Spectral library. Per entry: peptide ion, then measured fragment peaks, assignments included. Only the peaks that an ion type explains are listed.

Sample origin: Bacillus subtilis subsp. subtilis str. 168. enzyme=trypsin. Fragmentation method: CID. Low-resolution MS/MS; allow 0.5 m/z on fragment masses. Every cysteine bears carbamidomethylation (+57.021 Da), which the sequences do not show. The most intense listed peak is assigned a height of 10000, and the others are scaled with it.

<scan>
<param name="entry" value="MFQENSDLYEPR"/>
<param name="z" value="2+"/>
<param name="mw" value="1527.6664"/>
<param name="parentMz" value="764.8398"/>
<mz_values>251.12 272.16 401.25 407.28 536.26 564.31 625.95 650.42 677.47 699.33 755.66 792.54 852.49 879.49 948.53 965.63 993.52 1110.50 1111.51 1122.60 1128.55 1239.59 1240.59 1250.69 1257.70</mz_values>
<intensity_values>1433 9160 9092 2048 2273 8740 5337 2085 4465 2020 4426 3745 1959 4819 2717 2668 8003 2211 4927 10000 6021 2129 2925 3245 8262</intensity_values>
<assignment>"a2" "y2" "y3" "b3" "b4" "y4" "y10^2" "b5" "y5" "y11^2" "p-H2O^2" "y6" "b7" "y7" "b8-NH3" "b8" "y8" "b9-H2O" "b9-NH3" "y9" "b9" "b10-H2O" "b10-NH3" "y10" "b10"</assignment>
</scan>
Match confidence: very high

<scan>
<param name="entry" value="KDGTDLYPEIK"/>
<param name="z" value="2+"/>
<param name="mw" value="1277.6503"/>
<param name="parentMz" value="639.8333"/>
<mz_values>260.15 486.29 487.28 499.33 517.23 630.71 649.46 762.57 763.55 775.46 793.45 794.40 877.50 1001.59 1019.53 1020.56 1035.58 1036.68 1132.65 1150.61 1151.66</mz_values>
<intensity_values>3782 5249 677 701 2847 8091 1395 4114 600 1002 5249 1013 1428 1050 10000 3311 3362 1517 3745 7324 2651</intensity_values>
<assignment>"y2" "y4" "y4 iso1" "b5-H2O" "b5" "p-H2O^2" "y5" "y6" "y6 iso1" "b7-H2O" "b7" "b7 iso1" "y7" "b9-H2O" "b9" "b9 iso1" "y9" "y9 iso1" "b10" "y10" "y10 iso1"</assignment>
</scan>
Match confidence: very high

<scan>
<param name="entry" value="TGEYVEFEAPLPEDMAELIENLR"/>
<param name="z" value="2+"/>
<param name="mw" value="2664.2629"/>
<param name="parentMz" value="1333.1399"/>
<mz_values>531.36 644.53 661.43 757.57 808.52 886.69 927.48 937.53 955.59 957.80 998.63 1008.48 1009.57 1026.54 1027.57 1088.75 1089.57 1108.05 1203.78 1218.72 1236.72 1237.73 1429.83 1430.93 1542.96 1639.99 1640.98 1710.93 1712.03 1779.98 1822.08 1840.13 1841.10 1909.02 1987.09 1988.15</mz_values>
<intensity_values>515 309 462 484 306 492 307 602 639 548 351 1340 829 2324 465 422 303 345 596 671 1875 522 5840 2373 546 10000 5659 4431 2390 281 426 1021 505 392 680 968</intensity_values>
<assignment>"y4" "y5" "b6-H2O" "y6" "b7-H2O" "y7" "a8" "b8-H2O" "b8" "y8" "a9" "b9-H2O" "b9-H2O iso1" "b9" "b9 iso1" "y9" "y9 iso1" "y19^2" "y10" "b11-H2O" "b11" "b11 iso1" "y12" "y12 iso1" "y13" "y14" "y14 iso1" "y15" "y15 iso1" "b16" "y16-H2O" "y16" "y16 iso1" "b17" "y17" "y17 iso1"</assignment>
</scan>
Match confidence: very high

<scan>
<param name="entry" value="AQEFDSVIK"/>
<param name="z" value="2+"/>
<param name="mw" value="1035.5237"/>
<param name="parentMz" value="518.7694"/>
<mz_values>183.04 200.02 312.27 329.16 359.35 446.38 476.27 483.27 510.11 561.41 591.26 708.46 759.44 837.50 838.46 890.54 948.59</mz_values>
<intensity_values>873 1843 202 1058 110 295 233 622 4929 605 194 3247 112 10000 143 446 359</intensity_values>
<assignment>"b2-NH3" "b2" "b3-NH3" "b3" "y3" "y4" "b4" "y8^2" "p-H2O^2" "y5" "b5" "y6" "b7-H2O" "y7" "y7 iso1" "b8" "y8-NH3"</assignment>
</scan>
Match confidence: very high